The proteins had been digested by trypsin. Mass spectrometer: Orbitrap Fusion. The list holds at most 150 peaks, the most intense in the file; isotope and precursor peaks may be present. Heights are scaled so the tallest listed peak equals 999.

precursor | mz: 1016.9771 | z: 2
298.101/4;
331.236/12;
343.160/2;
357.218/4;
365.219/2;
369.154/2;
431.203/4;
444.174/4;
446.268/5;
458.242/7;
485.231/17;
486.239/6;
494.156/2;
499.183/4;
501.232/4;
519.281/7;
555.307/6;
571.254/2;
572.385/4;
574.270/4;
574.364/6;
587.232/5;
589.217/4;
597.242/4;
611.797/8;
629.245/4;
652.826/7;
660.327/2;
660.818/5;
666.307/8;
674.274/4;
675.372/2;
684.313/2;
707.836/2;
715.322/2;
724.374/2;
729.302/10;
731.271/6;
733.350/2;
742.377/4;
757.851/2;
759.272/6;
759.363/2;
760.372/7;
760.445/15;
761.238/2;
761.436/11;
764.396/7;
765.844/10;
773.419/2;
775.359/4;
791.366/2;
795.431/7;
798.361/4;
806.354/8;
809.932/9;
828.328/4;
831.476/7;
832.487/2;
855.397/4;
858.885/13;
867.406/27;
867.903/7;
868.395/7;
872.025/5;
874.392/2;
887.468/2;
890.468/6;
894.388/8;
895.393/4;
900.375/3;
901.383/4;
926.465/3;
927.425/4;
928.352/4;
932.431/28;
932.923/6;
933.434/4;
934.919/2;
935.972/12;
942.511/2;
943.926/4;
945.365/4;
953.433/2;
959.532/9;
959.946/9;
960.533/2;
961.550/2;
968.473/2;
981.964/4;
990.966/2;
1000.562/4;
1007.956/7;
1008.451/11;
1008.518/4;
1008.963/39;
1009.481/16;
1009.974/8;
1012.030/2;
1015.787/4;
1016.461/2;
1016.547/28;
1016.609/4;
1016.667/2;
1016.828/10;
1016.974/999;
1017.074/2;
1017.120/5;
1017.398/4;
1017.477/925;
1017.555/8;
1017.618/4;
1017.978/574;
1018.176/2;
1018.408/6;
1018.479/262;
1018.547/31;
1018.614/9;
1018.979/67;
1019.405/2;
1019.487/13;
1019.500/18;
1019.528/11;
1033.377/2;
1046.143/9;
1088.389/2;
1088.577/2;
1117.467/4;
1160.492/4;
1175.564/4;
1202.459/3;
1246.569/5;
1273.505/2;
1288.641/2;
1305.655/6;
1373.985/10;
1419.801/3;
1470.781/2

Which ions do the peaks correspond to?
331.236: y(3), 343.160: int(VEN), 444.174: int(ENAE), 446.268: y(4), 485.231: b(5), 574.364: y(5), 597.242: b(6)-NH3, 652.826: y(11)²⁺, 729.302: b(7), 760.445: y(6), 765.844: y(13)-H2O²⁺, 831.476: y(7), 832.487: y(7) M+1, 858.885: y(15)-NH3²⁺, 867.406: y(15)²⁺, 867.903: y(15)²⁺ M+1, 928.352: b(9)-NH3, 934.919: b(17)-H2O²⁺, 942.511: y(8)-NH3, 943.926: b(17)²⁺, 945.365: b(9), 959.532: y(8), 960.533: y(8) M+1, 1007.956: parent-H2O²⁺, 1008.451: parent-NH3²⁺, 1016.974: parent²⁺, 1088.577: y(9), 1202.459: b(11), 1273.505: b(12)

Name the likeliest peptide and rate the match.
AVENAEDDTEQAWKDLAK - 99%

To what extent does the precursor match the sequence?
The theoretical value, m/z 1016.9765, yields a relative error of +0.5 ppm.

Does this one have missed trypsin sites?
Yes, 1: after K14.

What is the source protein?
N-acetylmuramic acid 6-phosphate etherase (murQ, A0A444W5B4, Flavobacterium anhuiense), residues 108 to 125 (shared; other genes: 1).